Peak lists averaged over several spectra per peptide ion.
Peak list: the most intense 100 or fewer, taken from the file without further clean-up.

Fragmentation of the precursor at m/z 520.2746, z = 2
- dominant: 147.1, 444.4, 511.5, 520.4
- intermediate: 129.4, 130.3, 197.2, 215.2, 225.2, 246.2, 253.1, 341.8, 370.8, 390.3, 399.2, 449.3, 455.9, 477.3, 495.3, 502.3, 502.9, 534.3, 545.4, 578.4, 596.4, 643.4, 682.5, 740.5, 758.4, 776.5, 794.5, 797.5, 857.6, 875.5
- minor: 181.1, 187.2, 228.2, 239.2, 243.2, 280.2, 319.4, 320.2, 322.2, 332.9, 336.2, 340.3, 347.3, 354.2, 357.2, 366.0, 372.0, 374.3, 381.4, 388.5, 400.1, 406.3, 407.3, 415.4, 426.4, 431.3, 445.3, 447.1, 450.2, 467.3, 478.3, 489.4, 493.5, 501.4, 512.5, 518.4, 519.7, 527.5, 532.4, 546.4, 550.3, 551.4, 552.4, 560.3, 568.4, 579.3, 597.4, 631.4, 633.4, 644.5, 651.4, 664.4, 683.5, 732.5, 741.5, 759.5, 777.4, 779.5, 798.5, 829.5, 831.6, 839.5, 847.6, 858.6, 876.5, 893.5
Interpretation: ELDHTPTVK
Assignment confidence: very strong, 99%
Chemical formula: C45H74N12O16; Matched intensity: 50%; Bond coverage: 8 of 8; Residues whose order the peaks leave open: none
Assignments:
| m/z | ion |
|---|---|
| 147.1 | y1 |
| 215.2 | a2 |
| 225.2 | b2-H2O |
| 228.2 | y2-H2O |
| 243.2 | b2 |
| 246.2 | y2 |
| 340.3 | b3-H2O |
| 341.8 | y6²⁺ |
| 347.3 | y3 |
| 399.2 | y7²⁺ |
| 426.4 | y4-H2O |
| 444.4 | y4 |
| 445.3 | y4 M+1 |
| 455.9 | y8²⁺ |
| 467.3 | a4 |
| 477.3 | b4-H2O |
| 478.3 | b4-H2O M+1 |
| 495.3 | b4 |
| 511.5 | p-H2O²⁺ |
| 527.5 | y5-H2O |
| 545.4 | y5 |
| 546.4 | y5 M+1 |
| 578.4 | b5-H2O |
| 579.3 | b5-H2O M+1 |
| 596.4 | b5 |
| 597.4 | b5 M+1 |
| 664.4 | y6-H2O |
| 682.5 | y6 |
| 683.5 | y6 M+1 |
| 776.5 | b7-H2O |
| 777.4 | b7-H2O M+1 |
| 779.5 | y7-H2O |
| 794.5 | b7 |
| 797.5 | y7 |
| 798.5 | y7 M+1 |
| 875.5 | b8-H2O |
| 876.5 | b8-H2O M+1 |
| 893.5 | b8 |

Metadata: In terms of species, the sample is from Zea mays. Fragment ions were generated by HCD. Fragment m/z values are accurate only to about 0.5.